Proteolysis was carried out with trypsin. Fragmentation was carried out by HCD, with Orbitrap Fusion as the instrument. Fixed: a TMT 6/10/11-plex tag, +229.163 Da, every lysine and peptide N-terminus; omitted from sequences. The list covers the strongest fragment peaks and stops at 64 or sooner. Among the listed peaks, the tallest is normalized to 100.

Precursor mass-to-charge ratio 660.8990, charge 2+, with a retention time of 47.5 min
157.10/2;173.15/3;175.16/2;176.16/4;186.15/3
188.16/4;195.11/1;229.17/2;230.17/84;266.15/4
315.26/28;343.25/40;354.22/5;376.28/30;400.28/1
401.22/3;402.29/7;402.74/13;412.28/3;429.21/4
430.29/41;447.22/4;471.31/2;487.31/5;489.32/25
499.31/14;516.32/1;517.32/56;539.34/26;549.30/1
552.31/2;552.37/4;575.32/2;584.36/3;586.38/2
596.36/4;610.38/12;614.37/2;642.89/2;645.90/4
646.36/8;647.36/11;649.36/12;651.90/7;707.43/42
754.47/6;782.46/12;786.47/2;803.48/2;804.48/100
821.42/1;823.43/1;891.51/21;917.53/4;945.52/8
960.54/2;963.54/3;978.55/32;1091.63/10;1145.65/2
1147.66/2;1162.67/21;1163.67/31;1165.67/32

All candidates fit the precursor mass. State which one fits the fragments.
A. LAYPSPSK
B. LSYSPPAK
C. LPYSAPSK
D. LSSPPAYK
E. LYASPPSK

Candidate D, LSSPPAYK.

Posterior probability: 99%
Ion assignments: 376.28 y1; 539.34 y2; 610.38 y3; 707.43 y4; 354.22 y4²⁺; 804.48 y5; 402.74 y5²⁺; 891.51 y6; 978.55 y7; 343.25 b1; 430.29 b2; 517.32 b3; 614.37 b4; 782.46 b6; 945.52 b7; 960.54 y7-H2O; 412.28 b2-H2O; 499.31 b3-H2O; 596.36 b4-H2O; 315.26 a1; 402.29 a2; 489.32 a3; 586.38 a4; 754.47 a6; 917.53 a7; 651.90 precursor-H2O²⁺; 195.11 int(PP); 266.15 int(PPA); 429.21 int(PPAY); 230.17 tag ion